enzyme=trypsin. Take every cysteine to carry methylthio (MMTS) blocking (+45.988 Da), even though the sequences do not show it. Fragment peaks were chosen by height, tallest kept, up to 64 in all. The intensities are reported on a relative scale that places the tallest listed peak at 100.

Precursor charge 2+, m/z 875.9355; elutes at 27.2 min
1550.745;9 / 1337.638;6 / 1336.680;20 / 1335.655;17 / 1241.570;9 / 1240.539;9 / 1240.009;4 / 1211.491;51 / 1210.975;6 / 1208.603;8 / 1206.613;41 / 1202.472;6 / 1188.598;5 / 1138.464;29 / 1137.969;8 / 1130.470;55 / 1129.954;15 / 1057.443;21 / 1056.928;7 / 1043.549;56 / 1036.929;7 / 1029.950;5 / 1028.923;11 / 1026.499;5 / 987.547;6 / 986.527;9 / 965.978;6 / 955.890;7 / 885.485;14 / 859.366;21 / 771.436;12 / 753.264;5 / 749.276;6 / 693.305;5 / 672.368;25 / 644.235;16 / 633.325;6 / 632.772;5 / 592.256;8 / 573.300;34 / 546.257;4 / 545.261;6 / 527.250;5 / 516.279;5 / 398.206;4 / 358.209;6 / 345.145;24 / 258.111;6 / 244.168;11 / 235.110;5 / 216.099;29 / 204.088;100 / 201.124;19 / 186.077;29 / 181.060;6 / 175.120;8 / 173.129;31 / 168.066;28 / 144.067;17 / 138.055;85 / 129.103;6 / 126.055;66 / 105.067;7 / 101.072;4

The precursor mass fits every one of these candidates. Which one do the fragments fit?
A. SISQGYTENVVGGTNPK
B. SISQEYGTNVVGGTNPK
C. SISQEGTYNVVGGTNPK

Option B, SISQEYGTNVVGGTNPK.

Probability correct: 0.99
Fragment annotation: 101.072 [Imm-Q], 129.103 [y1-H2O+], 173.129 [a2+], 201.124 [b2+], 216.099 [internal GGT], 244.168 [y2+], 358.209 [y3+], 398.206 [b4-H2O+], 516.279 [y5+], 527.250 [b5-H2O+], 545.261 [b5+], 573.300 [y6+], 672.368 [y7+], 771.436 [y8+], 885.485 [y9+], 986.527 [y10+], 1043.549 [y11+], 1188.598 [y12-H2O+], 1206.613 [y12+], 1335.655 [y13+], 1550.745 [y15+]